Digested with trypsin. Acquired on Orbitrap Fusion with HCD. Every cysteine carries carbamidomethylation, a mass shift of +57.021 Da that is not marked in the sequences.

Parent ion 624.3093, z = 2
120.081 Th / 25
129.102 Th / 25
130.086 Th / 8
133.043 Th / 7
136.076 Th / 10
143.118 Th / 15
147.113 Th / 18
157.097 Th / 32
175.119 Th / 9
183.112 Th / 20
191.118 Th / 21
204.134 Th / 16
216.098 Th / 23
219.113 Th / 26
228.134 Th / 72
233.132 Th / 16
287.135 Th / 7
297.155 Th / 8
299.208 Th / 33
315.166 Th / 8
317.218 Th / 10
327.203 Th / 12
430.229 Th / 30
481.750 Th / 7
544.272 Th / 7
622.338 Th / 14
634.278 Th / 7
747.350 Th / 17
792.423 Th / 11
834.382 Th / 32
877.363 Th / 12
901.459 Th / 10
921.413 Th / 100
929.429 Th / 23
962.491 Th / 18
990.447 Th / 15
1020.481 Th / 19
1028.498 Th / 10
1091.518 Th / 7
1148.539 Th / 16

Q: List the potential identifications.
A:
#1 VGAVSSGDEEIGK, probability 99%

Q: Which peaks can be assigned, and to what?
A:
y1	147.113
y2	204.134
y3	317.218
y7	747.350
y8	834.382
y9	921.413
y10	1020.481
y11	1091.518
y12	1148.539
b2	157.097
b3	228.134
b4	327.203
y1-17	130.086
y3-18	299.208
a2	129.102
internal GAVS	315.166

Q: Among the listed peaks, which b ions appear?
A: b2, b3 and b4.

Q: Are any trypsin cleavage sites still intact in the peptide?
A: Missed sites: 0.